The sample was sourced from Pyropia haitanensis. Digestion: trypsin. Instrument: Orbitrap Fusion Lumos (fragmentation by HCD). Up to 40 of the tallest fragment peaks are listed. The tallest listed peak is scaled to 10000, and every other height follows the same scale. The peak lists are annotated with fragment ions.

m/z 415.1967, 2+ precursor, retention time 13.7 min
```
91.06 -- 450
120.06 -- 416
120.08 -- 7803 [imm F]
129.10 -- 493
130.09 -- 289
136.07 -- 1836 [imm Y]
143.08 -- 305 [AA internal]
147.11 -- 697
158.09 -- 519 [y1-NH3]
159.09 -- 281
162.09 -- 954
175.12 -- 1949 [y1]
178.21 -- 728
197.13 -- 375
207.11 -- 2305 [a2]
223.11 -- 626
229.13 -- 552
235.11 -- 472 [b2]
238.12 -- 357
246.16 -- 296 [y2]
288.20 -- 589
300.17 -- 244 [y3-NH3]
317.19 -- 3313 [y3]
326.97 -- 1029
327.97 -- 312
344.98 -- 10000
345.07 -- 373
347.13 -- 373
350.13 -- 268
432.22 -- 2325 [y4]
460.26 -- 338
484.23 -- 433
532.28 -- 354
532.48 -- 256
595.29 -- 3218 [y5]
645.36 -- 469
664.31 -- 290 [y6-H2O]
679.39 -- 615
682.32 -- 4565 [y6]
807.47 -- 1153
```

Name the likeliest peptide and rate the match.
{"FSYDAAR": "99%"}

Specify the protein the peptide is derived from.
Uncharacterized protein (I4F81_008470, A0ACC3C7U9, Pyropia yezoensis), residues 415 to 421.

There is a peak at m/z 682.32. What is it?
The peak at m/z 682.32 belongs to y6, i.e. the last 6 residues (SYDAAR), charge 1+.